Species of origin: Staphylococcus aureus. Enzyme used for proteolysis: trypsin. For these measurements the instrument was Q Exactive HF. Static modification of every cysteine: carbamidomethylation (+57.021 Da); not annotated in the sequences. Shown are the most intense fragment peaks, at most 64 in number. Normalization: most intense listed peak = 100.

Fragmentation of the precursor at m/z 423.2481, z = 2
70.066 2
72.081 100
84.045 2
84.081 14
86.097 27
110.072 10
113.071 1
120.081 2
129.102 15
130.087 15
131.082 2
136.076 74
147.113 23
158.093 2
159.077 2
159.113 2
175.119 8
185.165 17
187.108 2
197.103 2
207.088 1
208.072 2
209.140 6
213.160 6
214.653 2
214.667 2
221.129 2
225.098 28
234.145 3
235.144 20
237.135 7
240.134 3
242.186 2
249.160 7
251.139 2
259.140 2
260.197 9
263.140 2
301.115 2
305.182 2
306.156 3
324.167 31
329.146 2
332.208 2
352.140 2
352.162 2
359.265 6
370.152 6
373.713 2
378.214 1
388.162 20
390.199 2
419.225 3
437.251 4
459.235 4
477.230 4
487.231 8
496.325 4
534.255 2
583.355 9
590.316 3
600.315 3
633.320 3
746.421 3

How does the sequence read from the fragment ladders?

For precursor m/z 423.2481 and charge 2+: neutral mass 844.482 Da.

From a start of water plus a proton (19.018), the y ions read from the C-terminal end:
y1 147.113: +128.095 = K
y2 260.197: +113.084 = L/I
y3 359.265: +99.068 = V
y4 496.325: +137.060 = H
y5 583.355: +87.030 = S
y6 746.421: +163.066 = Y
Subtracting the last y ion from MH+: 99.07 = V

b ladder from the N-terminus, baseline proton = 1.007:
b2 263.140: +262.133 = tentatively V + Y, order unknown
b4 487.231: +224.091 = tentatively H + S, order unknown
Last b -> MH+ - H2O (whole peptide): 340.25 = a gap, left open

The matched sequence, VYSHVLK, has a theoretical mass of 844.481 Da. The ladders do not distinguish L from I.

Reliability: very high
Fragment annotation: imm V at 72.081; imm K-NH3 at 84.081; imm L/I at 86.097; imm H at 110.072; y1-H2O at 129.102; y1-NH3 at 130.087; imm Y at 136.076; y1 at 147.113; VL-CO internal at 185.165; SH-CO internal at 197.103; SH-H2O internal at 207.088; HV-CO internal at 209.140; VL internal at 213.160; SH internal at 225.098; a2 at 235.144; HV internal at 237.135; y2-H2O at 242.186; y2 at 260.197; b2 at 263.140; SHV-H2O internal at 306.156; SHV internal at 324.167; y3 at 359.265; YSH-H2O internal at 370.152; y6++ at 373.713; YSH internal at 388.162; SHVL internal at 437.251; a4 at 459.235; b4 at 487.231; y4 at 496.325; y5 at 583.355; y6 at 746.421